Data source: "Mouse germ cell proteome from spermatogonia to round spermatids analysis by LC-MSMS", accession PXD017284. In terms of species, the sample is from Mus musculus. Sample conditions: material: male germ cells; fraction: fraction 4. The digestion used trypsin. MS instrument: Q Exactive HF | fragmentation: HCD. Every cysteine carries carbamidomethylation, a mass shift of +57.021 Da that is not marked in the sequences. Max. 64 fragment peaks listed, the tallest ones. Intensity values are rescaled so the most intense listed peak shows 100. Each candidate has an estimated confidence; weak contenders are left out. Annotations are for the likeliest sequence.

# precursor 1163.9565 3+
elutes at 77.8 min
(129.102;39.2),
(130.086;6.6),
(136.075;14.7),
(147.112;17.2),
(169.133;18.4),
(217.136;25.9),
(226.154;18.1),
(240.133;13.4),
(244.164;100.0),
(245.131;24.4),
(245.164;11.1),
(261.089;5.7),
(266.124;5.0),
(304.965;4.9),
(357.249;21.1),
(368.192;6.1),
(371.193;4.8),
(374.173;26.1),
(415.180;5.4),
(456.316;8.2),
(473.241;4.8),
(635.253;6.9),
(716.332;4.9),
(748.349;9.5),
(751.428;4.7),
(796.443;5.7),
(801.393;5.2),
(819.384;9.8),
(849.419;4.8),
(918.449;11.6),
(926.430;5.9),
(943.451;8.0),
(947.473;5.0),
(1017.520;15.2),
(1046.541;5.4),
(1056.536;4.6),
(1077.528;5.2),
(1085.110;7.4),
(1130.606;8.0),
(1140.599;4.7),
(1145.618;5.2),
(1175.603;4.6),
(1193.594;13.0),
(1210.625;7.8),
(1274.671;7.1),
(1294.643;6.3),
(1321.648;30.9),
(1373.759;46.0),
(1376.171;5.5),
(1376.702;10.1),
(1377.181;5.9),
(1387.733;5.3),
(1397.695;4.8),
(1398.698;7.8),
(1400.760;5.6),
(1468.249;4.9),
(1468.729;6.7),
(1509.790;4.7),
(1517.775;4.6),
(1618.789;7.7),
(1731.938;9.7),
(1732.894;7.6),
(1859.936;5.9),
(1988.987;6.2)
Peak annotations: 147.112 -> y1, 244.164 -> y2, 357.249 -> y3, 456.316 -> y4, 1373.759 -> y13, 751.428 -> y14++, 1085.110 -> y20++, 245.131 -> b2, 374.173 -> b3, 473.241 -> b4, 716.332 -> b6, 943.451 -> b8, 1056.536 -> b9, 1193.594 -> b10, 1321.648 -> b11, 1988.987 -> b17, 1294.643 -> b23++, 1376.171 -> b24++, 1468.249 -> b26++, 1517.775 -> b27++, 129.102 -> y1-H2O, 130.086 -> y1-NH3, 226.154 -> y2-H2O, 926.430 -> b8-NH3, 801.393 -> b14-NH3++, 217.136 -> a2, 261.089 -> internal-ME, 266.124 -> internal-HQ, 371.193 -> internal-LQE, 415.180 -> internal-PSTE, 136.075 -> imm(Y)
Call: LMEVNENILHQPSLLQEKPSTEGYIAVVLPK, probability 99%
PTMs: none
Formula: C157H257N39O48S
Error: -3.2 ppm
Explained intensity: 66%
Bonds covered: 17 of 30
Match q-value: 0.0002
Neutral mass: 3488.848 Da